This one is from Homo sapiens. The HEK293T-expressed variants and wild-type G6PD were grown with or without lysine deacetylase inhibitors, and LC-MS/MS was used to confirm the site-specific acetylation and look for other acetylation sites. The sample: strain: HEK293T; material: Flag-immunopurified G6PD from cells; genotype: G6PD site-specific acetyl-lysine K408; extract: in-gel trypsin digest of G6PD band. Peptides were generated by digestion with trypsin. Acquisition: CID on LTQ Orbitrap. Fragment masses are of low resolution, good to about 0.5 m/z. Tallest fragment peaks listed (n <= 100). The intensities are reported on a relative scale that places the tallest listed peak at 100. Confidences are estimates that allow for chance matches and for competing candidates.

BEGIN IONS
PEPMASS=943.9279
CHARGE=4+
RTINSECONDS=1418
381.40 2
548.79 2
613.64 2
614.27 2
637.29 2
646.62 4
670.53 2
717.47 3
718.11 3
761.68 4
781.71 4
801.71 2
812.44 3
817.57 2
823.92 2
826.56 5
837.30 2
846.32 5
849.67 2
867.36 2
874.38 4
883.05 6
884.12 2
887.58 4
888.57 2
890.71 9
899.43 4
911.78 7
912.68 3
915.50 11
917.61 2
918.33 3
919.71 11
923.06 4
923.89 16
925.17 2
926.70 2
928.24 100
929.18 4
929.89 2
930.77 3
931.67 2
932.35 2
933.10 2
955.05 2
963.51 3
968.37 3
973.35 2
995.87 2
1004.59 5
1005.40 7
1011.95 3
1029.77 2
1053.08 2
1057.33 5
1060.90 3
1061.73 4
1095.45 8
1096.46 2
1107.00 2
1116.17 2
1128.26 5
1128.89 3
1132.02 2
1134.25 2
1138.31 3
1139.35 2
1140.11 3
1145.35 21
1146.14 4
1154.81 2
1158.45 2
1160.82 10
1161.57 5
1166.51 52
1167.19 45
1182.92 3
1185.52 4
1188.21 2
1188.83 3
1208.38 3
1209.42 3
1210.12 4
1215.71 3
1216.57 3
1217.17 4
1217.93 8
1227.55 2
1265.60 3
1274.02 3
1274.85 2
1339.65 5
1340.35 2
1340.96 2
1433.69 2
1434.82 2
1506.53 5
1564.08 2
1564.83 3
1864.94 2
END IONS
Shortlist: unassigned